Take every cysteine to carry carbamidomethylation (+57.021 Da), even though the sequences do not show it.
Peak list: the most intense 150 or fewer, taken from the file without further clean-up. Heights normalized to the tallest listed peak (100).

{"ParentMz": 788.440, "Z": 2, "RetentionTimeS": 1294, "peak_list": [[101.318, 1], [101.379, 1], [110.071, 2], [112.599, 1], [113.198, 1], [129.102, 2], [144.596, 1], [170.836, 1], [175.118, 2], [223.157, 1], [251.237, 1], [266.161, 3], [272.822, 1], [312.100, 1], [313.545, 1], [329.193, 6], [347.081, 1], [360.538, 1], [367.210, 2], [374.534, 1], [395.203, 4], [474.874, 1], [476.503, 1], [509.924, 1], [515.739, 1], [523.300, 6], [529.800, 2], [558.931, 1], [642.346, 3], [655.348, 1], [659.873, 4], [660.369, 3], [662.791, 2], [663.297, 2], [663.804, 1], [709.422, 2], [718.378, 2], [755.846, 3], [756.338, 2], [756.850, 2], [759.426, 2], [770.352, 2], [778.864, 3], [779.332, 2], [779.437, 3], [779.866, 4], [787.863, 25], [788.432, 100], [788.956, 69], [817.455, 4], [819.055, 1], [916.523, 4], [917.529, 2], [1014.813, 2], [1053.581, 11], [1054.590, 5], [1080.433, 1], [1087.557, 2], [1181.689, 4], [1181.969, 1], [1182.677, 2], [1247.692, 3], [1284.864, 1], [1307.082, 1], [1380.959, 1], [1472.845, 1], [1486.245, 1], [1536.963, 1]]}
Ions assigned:
175.118	y1
329.193	y3
817.455	y7
916.523	y8
1053.581	y9
1181.689	y10
659.873	y11++
395.203	b4
523.300	b5
759.426	b7
1247.692	b11
642.346	b6-H2O
367.210	a4
779.437	parent-H2O++
266.161	int(HK)
110.071	imm(H)
660.369	y11++ isotope
917.529	y8 isotope
1054.590	y9 isotope
Best candidate: ASVHKHVVFLEPGR (0.99)
Chemical formula: C72H114N22O18
Share of listed intensity explained: 22%
Backbone bonds with an ion: 7 of 13
Precursor neutral mass: 1574.865 Da

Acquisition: Sample details: run type: standard. Precursor fragmentation: HCD. The peptides are synthetic standards.